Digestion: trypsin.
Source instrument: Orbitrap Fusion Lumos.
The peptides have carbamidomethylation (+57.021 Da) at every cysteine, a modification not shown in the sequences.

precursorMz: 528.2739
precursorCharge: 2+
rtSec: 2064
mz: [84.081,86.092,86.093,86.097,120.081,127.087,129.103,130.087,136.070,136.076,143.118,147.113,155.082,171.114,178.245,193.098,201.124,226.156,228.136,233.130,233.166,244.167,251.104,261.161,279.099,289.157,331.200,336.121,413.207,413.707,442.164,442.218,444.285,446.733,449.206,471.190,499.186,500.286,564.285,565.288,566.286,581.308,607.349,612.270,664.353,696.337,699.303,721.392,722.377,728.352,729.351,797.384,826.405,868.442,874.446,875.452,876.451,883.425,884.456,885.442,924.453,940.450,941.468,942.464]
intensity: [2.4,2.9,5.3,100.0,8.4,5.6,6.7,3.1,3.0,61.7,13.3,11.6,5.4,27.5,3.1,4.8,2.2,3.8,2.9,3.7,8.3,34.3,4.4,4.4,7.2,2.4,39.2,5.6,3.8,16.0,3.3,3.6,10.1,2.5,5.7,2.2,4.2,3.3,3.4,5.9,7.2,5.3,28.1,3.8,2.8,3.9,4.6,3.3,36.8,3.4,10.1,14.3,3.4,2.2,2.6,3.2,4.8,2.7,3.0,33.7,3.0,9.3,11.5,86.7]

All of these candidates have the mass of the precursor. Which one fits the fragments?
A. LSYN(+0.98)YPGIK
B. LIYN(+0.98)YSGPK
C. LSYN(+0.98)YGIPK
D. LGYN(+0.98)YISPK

The answer is D.

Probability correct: 0.99
Marked peaks: 84.08 [imm. K-NH3] | 86.10 [imm. L/I] | 129.10 [y1-H2O] | 130.09 [y1-NH3] | 136.08 [imm. Y] | 143.12 [a2] | 147.11 [y1] | 171.11 [b2] | 201.12 [internal IS] | 226.16 [y2-H2O] | 244.17 [y2] | 251.10 [internal YN(+0.98)-CO] | 279.10 [internal YN(+0.98)] | 331.20 [y3] | 336.12 [internal GYN(+0.98)] | 442.16 [internal YN(+0.98)Y] | 444.29 [y4] | 449.21 [b4] | 499.19 [internal GYN(+0.98)Y] | 607.35 [y5] | 612.27 [b5] | 722.38 [y6] | 885.44 [y7] | 924.45 [y8-H2O] | 942.46 [y8]